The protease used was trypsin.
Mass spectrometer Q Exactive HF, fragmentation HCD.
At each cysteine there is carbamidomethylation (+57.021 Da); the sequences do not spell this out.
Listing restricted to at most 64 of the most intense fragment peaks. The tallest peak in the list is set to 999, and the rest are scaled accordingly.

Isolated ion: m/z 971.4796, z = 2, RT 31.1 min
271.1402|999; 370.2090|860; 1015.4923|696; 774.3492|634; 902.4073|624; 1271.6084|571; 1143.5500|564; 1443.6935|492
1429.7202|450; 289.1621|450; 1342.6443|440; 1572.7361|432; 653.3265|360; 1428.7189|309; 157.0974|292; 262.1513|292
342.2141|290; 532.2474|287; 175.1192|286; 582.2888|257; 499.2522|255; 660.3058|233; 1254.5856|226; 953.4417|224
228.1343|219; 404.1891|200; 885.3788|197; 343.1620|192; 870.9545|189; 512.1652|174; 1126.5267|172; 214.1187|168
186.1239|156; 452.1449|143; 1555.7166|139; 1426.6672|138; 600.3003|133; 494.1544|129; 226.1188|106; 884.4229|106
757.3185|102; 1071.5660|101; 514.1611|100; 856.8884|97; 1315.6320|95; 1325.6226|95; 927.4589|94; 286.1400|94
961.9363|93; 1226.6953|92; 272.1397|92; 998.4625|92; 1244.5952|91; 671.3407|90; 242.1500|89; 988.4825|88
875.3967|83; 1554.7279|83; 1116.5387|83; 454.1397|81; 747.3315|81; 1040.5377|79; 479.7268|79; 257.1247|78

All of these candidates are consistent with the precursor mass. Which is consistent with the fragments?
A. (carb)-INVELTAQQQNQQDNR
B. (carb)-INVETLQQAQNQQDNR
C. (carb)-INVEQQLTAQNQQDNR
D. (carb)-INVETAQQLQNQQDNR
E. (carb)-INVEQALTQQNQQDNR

(carb)-INVETAQQLQNQQDNR, option D. The b and y ion matches total 14 for A, 16 for B, 15 for C, 21 for D and 16 for E.

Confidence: 0.90
Annotated peaks: 157.0974 -> b1+ | 175.1192 -> y1+ | 186.1239 -> NV-CO internal | 214.1187 -> NV internal | 242.1500 -> QL internal | 257.1247 -> QQ internal | 271.1402 -> b2+ | 289.1621 -> y2+ | 342.2141 -> a3+ | 343.1620 -> NVE internal | 370.2090 -> b3+ | 404.1891 -> y3+ | 499.2522 -> b4+ | 532.2474 -> y4+ | 582.2888 -> b5-H2O+ | 600.3003 -> b5+ | 653.3265 -> b6-H2O+ | 660.3058 -> y5+ | 671.3407 -> b6+ | 757.3185 -> y6-NH3+ | 774.3492 -> y6+ | 884.4229 -> y15-H2O++ | 885.3788 -> y7-NH3+ | 902.4073 -> y7+ | 927.4589 -> b8+ | 998.4625 -> y8-NH3+ | 1015.4923 -> y8+ | 1040.5377 -> b9+ | 1126.5267 -> y9-NH3+ | 1143.5500 -> y9+ | 1254.5856 -> y10-NH3+ | 1271.6084 -> y10+ | 1325.6226 -> y11-NH3+ | 1342.6443 -> y11+ | 1426.6672 -> y12-NH3+ | 1443.6935 -> y12+ | 1554.7279 -> y13-H2O+ | 1555.7166 -> y13-NH3+ | 1572.7361 -> y13+